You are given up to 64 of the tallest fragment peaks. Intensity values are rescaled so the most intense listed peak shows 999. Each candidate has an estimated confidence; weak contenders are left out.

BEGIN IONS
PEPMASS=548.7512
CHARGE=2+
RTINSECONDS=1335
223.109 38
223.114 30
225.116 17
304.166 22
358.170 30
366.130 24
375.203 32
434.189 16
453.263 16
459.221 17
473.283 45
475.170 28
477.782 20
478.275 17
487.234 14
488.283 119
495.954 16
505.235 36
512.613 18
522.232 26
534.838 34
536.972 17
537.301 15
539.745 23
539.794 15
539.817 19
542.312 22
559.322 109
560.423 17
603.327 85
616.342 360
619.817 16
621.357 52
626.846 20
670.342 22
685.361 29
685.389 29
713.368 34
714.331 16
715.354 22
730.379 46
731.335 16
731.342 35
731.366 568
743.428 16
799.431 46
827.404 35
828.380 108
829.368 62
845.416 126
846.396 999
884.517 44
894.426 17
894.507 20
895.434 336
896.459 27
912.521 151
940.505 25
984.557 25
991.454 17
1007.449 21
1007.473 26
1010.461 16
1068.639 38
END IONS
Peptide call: SYDN(deam)GALAER [secure, 99%]
Precursor error: +4.2 ppm
Cleavages seen: 8 of 9
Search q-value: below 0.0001
Protein: Uncharacterized protein (D1632_12220, A0A3M7L6N7)
Location: 568-577
Taxon: Chryseobacterium nematophagum
Order not fixed by the main ion series: E9-R10
Peak identities:
223.109	a2
304.166	y2
358.170	y3-NH3
366.130	b3
375.203	y3
488.283	y4
505.235	y9 2+
539.745	precursor-H2O 2+
559.322	y5
616.342	y6
713.368	y7-H2O
731.366	y7
828.380	y8-H2O
829.368	y8-NH3
846.396	y8
991.454	y9-H2O

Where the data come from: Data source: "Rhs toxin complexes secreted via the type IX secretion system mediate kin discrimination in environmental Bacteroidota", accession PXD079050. The sample material stems from Chryseobacterium nematophagum. Digestion was done with trypsin. Acquisition instrument: timsTOF HT.